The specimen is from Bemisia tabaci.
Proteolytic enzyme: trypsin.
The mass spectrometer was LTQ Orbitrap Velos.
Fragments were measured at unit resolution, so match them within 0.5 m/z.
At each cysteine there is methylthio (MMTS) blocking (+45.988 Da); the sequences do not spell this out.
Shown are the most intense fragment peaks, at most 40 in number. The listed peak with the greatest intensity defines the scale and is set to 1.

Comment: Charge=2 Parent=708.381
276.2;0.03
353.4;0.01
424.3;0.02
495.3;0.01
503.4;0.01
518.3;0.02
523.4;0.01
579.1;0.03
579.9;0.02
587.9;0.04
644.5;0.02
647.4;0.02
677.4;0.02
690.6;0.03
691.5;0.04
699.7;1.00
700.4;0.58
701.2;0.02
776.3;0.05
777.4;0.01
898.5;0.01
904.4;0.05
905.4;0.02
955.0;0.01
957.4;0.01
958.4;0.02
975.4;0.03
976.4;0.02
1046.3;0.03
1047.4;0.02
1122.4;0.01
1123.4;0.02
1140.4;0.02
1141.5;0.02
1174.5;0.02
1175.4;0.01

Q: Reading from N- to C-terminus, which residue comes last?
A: Arginine, written R.

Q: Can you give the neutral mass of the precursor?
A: Take the m/z, subtract 1.00728, multiply what remains by 2, and you get 1414.747 Da.

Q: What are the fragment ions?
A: y2 +TR at 276.2, y4 +LE at 518.3, y5 +E at 647.4, y6 +E at 776.3, y7 +K at 904.4, y8 +A at 975.4, y10^2 +QA at 587.9, b10-17 at 1123.4, parent-18^2 at 699.7, y6 iso1 at 777.4, y7 iso1 at 905.4, y8 iso1 at 976.4

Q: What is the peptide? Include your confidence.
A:
* QLQAAKEELETR (confidence 99%)

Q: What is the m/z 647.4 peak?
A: Peak m/z 647.4 -> y5: the last 5 residues (ELETR), charge 1+.